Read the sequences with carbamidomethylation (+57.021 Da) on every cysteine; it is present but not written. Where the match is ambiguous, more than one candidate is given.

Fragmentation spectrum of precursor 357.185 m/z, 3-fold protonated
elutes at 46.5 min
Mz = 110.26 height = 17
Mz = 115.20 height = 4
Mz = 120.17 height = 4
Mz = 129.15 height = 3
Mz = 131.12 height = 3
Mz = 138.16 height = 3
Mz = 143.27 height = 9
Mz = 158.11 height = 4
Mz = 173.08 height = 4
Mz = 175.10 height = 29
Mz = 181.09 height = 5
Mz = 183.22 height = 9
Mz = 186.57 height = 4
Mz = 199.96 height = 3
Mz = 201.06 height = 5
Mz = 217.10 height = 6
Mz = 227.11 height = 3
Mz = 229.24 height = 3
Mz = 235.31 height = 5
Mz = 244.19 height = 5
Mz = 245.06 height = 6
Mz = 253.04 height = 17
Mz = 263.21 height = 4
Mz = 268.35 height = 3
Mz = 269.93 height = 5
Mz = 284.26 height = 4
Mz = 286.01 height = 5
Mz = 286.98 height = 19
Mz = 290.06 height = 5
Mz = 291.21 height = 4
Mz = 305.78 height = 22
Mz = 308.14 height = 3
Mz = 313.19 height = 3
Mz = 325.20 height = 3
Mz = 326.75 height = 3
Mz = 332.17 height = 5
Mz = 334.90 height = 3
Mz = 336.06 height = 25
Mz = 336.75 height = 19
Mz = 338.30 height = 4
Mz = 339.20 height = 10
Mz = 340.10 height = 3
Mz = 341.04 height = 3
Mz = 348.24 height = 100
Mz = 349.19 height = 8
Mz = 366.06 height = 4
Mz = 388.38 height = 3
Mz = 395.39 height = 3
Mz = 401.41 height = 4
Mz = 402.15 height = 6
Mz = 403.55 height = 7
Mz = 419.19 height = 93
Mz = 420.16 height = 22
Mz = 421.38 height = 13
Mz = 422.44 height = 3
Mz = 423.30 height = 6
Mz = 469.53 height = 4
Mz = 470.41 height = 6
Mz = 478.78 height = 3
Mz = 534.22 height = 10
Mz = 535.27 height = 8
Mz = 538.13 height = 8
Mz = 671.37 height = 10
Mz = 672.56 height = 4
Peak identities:
* 175.10 = y1
* 419.19 = y3
* 534.22 = y4
* 671.37 = y5
* 336.06 = y5²⁺
* 229.24 = b2
* 110.26 = imm(H)
* 120.17 = imm(F)
* 420.16 = y3 M+1
* 672.56 = y5 M+1
Call: LDGLHDPFR
ID confidence: 99%
PTMs: none; Elemental formula: C48H72N14O14; Calculated monoisotopic mass: 1068.5352 Da; Matched intensity: 35%; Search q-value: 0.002; From protein: Succinate dehydrogenase iron-sulfur subunit (sdhB, Q84FZ2); Protein positions: 230-238; Organism: Methylorubrum extorquens

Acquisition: The sample material stems from Methylorubrum extorquens PA1. Experimental condition: strain: PA1; material: bacterial cells; setting: in planta (Arabidopsis thaliana phyllosphere). The digesting enzyme was trypsin. Mass spectrometer: Orbitrap Fusion. Fragmentation method: HCD. Expect fragment mass errors of up to 0.5 m/z.